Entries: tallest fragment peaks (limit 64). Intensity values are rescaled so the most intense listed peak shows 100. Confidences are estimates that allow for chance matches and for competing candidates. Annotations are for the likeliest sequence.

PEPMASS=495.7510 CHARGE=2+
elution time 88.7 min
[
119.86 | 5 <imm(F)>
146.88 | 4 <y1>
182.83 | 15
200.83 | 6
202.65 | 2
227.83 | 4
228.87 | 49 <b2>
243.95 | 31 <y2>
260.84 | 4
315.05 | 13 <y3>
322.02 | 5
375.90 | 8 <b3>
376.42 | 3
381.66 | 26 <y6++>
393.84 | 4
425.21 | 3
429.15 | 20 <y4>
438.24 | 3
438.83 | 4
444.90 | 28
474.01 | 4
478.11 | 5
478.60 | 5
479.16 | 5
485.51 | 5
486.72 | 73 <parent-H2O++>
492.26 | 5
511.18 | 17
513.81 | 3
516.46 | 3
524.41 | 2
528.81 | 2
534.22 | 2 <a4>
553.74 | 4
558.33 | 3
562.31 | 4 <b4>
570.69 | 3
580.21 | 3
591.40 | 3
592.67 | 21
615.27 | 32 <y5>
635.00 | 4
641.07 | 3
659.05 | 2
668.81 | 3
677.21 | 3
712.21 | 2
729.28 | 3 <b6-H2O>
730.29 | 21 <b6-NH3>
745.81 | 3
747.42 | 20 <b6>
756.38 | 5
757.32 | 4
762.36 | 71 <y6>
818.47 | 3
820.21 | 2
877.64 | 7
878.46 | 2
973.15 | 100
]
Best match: LDFWNAPK [99%]
Theoretical neutral mass: 989.4971 Da
Explained intensity: 55%
Precursor neutral mass: 989.487 Da
Residues the ladder does not order: L1-D2

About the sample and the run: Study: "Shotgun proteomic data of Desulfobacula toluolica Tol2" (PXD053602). Species sampled: Desulfobacula toluolica Tol2. Sample conditions: strain: Tol2; material: cells. Digestion protease: trypsin. Source instrument: Bruker Daltonics amaZon series. The fragment scans are low resolution (about ±0.5 m/z).